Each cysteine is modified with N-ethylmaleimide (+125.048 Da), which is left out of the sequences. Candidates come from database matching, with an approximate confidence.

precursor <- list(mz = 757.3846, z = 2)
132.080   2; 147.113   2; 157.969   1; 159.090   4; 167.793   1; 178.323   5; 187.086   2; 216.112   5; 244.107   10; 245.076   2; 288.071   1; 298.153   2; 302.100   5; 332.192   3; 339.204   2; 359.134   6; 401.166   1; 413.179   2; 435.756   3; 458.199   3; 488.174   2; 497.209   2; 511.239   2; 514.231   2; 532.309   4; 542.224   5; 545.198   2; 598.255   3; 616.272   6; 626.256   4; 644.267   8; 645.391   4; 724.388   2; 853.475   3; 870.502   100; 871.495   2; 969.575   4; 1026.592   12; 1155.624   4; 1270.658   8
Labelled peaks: [(147.113, "y1"), (332.192, "y3"), (532.309, "y5"), (645.391, "y6"), (870.502, "y8"), (435.756, "y8^2"), (969.575, "y9"), (1026.592, "y10"), (1155.624, "y11"), (1270.658, "y12"), (244.107, "b2"), (359.134, "b3"), (488.174, "b4"), (545.198, "b5"), (644.267, "b6"), (853.475, "y8-NH3"), (626.256, "b6-H2O"), (216.112, "a2"), (616.272, "a6"), (245.076, "internal DE"), (302.100, "internal DEG"), (339.204, "internal PQL"), (401.166, "internal DEGV"), (159.090, "imm W")]
Peptide: GWDEGVPQLSLGQK
Posterior probability: 0.99
Modifications: none; Bonds covered: 9 of 13; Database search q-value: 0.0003; Measured neutral mass: 1512.755 Da

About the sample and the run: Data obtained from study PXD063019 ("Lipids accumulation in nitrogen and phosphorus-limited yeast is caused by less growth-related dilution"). Species listed for the study: Yarrowia lipolytica and Rhodotorula toruloides. Conditions of this sample: strain: IFO0880; material: cells; method: label-free data-dependent acquisition, Orbitrap Fusion Lumos. The sample was digested using trypsin. Fragmentation used: HCD.